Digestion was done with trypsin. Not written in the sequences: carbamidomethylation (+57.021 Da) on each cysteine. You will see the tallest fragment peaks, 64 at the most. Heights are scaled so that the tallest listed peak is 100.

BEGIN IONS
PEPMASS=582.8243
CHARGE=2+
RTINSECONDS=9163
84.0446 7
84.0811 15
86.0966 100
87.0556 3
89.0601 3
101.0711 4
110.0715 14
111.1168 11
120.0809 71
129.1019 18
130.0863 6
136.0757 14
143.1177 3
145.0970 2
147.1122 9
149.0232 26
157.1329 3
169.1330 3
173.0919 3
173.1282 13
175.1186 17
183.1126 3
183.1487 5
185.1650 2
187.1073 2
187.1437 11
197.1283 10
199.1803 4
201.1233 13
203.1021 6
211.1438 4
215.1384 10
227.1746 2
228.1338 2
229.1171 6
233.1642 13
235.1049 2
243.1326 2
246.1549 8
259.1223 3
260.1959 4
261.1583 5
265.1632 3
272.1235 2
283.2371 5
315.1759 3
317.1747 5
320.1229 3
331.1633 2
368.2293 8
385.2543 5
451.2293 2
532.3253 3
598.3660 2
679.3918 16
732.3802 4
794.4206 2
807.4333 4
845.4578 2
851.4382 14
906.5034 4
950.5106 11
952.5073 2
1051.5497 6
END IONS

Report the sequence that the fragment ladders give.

The neutral mass of the precursor (m/z 582.8243, 2+) is 1163.634 Da.

Starting from water plus a proton (19.018), the y series reads from the C-terminus:
y1 175.1186: +156.1008 = R
y3 385.2543: +210.1357 = maybe L/I + P; order not shown
y4 532.3253: +147.0710 = F
y5 679.3918: +147.0665 = F
y6 794.4206: +115.0288 = D
y7 851.4382: +57.0176 = G
y8 950.5106: +99.0724 = V
y9 1051.5497: +101.0391 = T
Step from the last y ion to MH+: 113.09 = L/I

Sequence with mass gaps: LTVGDFF(210.1357 Da)R. L = Leu or Ile.

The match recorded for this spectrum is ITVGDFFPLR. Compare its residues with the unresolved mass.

Gap 210.1357 -> PL (210.137)
Total: 1163.634 Da calculated, 1163.634 Da from the precursor.

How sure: near certain
Assigned peaks: {"86.0966": "L/I immonium", "120.0809": "F immonium", "175.1186": "y1", "679.3918": "y5", "851.4382": "y7", "173.1282": "int TV-CO", "201.1233": "int TV", "187.1437": "a2", "950.5106": "y8", "197.1283": "b2-H2O", "215.1384": "b2", "368.2293": "y3-NH3", "1051.5497": "y9", "385.2543": "y3", "183.1487": "int PL-CO", "211.1438": "int PL", "320.1229": "int GDF", "532.3253": "y4", "183.1126": "int TV-H2O", "272.1235": "int VGD", "794.4206": "y6"}